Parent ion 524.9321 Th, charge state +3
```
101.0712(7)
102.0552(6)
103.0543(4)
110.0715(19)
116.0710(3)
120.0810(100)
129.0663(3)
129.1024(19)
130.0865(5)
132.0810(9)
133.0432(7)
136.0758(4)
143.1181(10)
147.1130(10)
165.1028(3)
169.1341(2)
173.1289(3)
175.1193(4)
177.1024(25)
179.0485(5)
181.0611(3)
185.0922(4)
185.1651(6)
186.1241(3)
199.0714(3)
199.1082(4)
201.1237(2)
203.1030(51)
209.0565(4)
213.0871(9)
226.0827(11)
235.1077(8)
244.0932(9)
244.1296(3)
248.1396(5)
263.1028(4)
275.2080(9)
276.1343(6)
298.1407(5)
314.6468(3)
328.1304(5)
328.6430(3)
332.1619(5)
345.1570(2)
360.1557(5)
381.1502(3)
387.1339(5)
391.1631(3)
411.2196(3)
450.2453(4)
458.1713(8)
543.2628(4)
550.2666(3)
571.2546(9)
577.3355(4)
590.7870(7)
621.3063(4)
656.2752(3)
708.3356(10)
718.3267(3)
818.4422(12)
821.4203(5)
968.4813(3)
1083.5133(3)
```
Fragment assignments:
- y_1 +K, 147.1130
- y_5, 577.3355
- y_8 +PGS, 818.4422
- b_2 +(cam)-FA, 276.1343
- b_3 +D, 391.1631
- b_5 +QH, 656.2752
- b_5(2+), 328.6430
- y_1-H2O, 129.1024
- y_1-NH3, 130.0865
- a_1, 177.1024
- a_2, 248.1396
- internal SPF, 332.1619
- internal DQH, 381.1502
- imm. Q, 101.0712
- imm. H, 110.0715
- imm. F, 120.0810
Possible identities:
  (cam)-FADQHVPGSPFSVK [unlikely]
Observed mass: 1571.774 Da

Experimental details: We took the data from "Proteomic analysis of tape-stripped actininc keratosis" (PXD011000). Taxon: Homo sapiens. Tape-stripped stratum corneum; RapiGest extraction with sonication and heating, TCEP reduction, iodoacetamide alkylation, trypsin digestion, Oasis HLB desalting; label-free LC-MS/MS on Q Exactive. Recorded for this sample: material: skin stratum corneum (tape strip); clinical group: actinic keratosis lesion. Digestion enzyme: trypsin. Fragmentation was carried out by HCD, with Q Exactive as the instrument.